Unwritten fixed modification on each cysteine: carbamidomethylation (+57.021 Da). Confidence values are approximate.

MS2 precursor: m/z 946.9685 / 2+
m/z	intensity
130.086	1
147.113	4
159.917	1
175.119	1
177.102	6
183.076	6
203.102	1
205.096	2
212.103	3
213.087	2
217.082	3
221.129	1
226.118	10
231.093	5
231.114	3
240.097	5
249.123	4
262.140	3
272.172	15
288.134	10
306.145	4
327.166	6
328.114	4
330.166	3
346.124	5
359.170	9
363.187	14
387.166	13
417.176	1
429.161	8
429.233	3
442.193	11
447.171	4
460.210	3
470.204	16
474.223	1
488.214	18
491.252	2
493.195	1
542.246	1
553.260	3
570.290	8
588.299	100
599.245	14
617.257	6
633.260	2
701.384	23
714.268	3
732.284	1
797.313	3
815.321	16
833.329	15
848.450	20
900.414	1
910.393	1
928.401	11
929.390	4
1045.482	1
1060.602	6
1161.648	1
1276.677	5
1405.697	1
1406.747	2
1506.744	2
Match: AQ(-17.03)GFTEDTIVFLPQTDK (likely)
Ion assignments: 130.086 (y1-NH3); 147.113 (y1); 177.102 (int. GF-CO); 183.076 (b2); 205.096 (int. GF); 212.103 (a3); 217.082 (int. DT); 221.129 (int. FT-CO); 226.118 (int. PQ); 231.114 (int. FT-H2O); 240.097 (b3); 249.123 (int. FT); 262.140 (y2); 288.134 (int. GFT-H2O); 306.145 (int. GFT); 327.166 (int. PQT); 328.114 (int. TED-H2O); 330.166 (int. DTI); 346.124 (int. TED); 359.170 (a4); 363.187 (y3); 387.166 (b4); 417.176 (int. Q(-17.03)GFT); 429.233 (int. DTIV); 442.193 (int. PQTD); 447.171 (int. TEDT); 470.204 (b5-H2O); 474.223 (y4-NH3); 488.214 (b5); 493.195 (int. FTED); 570.290 (y5-H2O); 588.299 (y5); 599.245 (b6-H2O); 617.257 (b6); 701.384 (y6); 714.268 (b7-H2O); 732.284 (b7); 815.321 (b8-H2O); 833.329 (b8); 848.450 (y7); 928.401 (b9-H2O); 929.390 (b9-NH3); 1045.482 (b10); 1060.602 (y9); 1161.648 (y10); 1276.677 (y11)

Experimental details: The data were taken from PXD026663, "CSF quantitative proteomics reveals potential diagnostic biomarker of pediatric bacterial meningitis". Origin (species): Homo sapiens. CSF 50 ul, RapigestSF denaturation, DTT reduction, IAM alkylation, overnight trypsin digestion, desalting; nanoLC (EASY-nLC 1000) Q Exactive Plus, 120 min gradient, DDA HCD. Recorded for this sample: material: cerebrospinal fluid. The proteins had been digested by trypsin. Charge deconvolution was applied to those fragments whose charge was readable.